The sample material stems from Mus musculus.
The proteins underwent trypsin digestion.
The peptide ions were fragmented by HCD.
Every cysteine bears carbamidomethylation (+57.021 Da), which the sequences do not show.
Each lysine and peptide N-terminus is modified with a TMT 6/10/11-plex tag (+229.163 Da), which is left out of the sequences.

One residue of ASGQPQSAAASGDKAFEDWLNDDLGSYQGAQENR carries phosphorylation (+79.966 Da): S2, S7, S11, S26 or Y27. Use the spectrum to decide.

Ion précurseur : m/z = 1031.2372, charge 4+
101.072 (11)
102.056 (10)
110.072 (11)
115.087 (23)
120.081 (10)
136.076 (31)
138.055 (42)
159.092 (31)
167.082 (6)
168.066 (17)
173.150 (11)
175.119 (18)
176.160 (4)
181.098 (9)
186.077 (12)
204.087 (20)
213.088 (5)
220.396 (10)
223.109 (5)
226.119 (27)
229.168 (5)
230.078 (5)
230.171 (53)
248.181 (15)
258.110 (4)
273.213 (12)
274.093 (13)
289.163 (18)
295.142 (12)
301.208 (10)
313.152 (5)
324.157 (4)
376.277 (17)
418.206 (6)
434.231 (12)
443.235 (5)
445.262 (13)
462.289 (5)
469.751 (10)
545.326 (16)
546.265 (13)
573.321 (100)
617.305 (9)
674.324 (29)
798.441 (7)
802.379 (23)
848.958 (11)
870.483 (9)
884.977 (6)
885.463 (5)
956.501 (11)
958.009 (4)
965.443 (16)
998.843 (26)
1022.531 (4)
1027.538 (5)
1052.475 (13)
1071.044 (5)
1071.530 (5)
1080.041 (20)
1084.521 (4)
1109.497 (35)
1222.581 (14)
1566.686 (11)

Compatible with b7 at 885.463, b8 at 956.501 and b9 at 1027.538: S11. Not compatible: S7. Ion evidence (b3 at 445.262, b4 at 573.321 and b8 at 956.501) fits S11, not S2. The ion evidence from y9 at 1052.475, y10 at 1109.497 and y11 at 1222.581 matches a modified S11 and not a modification on S26. ASGQPQSAAAS[Phospho]GDKAFEDWLNDDLGSYQGAQENR, modified at S11.

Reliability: 0.99
Annotation: immonium Q (101.072); immonium E (102.056); immonium F (120.081); immonium Y (136.076); immonium W (159.092); y1 (175.119); internal QP (226.119); internal ND (230.078); tag ion (230.171); internal QE (258.110); a1 (273.213); y2 (289.163); internal PQS-H2O (295.142); b1 (301.208); internal PQS (313.152); y3 (418.206); b3 (445.262); a4 (545.326); y4 (546.265); b4 (573.321); y5 (617.305); y6 (674.324); b6 (798.441); y7 (802.379); b14-H3PO4++ (848.958); b7 (885.463); b8 (956.501); b16-H3PO4++ (958.009); y8 (965.443); b17-H3PO4++ (1022.531); b9 (1027.538); y9 (1052.475); b17++ (1071.530); b18-H3PO4++ (1080.041); y10 (1109.497); y11 (1222.581); y14 (1566.686)